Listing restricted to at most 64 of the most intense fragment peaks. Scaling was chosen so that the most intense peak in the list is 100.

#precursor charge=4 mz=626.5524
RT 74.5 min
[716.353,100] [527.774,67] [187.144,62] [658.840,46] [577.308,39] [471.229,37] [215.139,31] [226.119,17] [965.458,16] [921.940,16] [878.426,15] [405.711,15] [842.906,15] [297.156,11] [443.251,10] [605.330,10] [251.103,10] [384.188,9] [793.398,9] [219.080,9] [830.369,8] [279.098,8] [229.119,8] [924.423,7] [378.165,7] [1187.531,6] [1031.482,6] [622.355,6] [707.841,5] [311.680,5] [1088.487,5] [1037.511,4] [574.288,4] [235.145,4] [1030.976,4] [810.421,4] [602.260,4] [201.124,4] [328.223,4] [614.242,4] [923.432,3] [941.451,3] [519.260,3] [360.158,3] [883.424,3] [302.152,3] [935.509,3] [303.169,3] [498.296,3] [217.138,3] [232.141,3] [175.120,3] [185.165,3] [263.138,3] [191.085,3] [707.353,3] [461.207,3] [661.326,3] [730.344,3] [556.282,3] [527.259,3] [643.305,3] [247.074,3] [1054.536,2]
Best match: TIIDMSSAN[Ammonia-loss]GVDYVIMGMPHRGR 70%
Precursor neutral mass: 2502.180 Da
Ions assigned: y(1) 175.120 | a(2) 187.144 | internal MS-CO 191.085 | internal ID-CO 201.124 | b(2) 215.139 | internal MS 219.080 | internal ID 229.119 | y(2) 232.141 | internal YV-CO 235.145 | internal DM 247.074 | internal DY-CO 251.103 | internal YV 263.138 | internal DY 279.098 | internal IMG 302.152 | y(5)-NH3++ 303.169 | y(5)++ 311.680 | b(3) 328.223 | internal IDM 360.158 | internal VDY 378.165 | y(7)++ 405.711 | b(4) 443.251 | y(8)++ 471.229 | y(9)-NH3++ 519.260 | y(9)++ 527.774 | b(5)-H2O 556.282 | b(5) 574.288 | y(10)++ 577.308 | y(5)-NH3 605.330 | y(5) 622.355 | b(6)-H2O 643.305 | y(11)++ 658.840 | b(6) 661.326 | y(12)-H2O++ 707.353 | y(12)-NH3++ 707.841 | y(12)++ 716.353 | b(7)-H2O 730.344 | y(7)-NH3 793.398 | y(7) 810.421 | y(15)++ 842.906 | y(16)++ 878.426 | y(17)++ 921.940 | y(8)-NH3 924.423 | y(8) 941.451 | y(18)++ 965.458 | y(19)++ 1030.976 | y(19)++ iso1 1031.482 | y(9)-NH3 1037.511 | y(9) 1054.536 | y(20)++ 1088.487 | b(12) 1187.531

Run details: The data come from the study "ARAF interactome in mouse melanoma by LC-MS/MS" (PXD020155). Derived from Mus musculus. Sample conditions: strain: NRAS-mutated mouse melanoma cells; material: cultured melanoma cells; medium: HAM F-12 with 10% fetal bovine serum; extract: anti-ARAF immunoprecipitation, on-bead tryptic digest. The protein sample was treated with trypsin for digestion. Instrument: Q Exactive HF-X (fragmentation by HCD).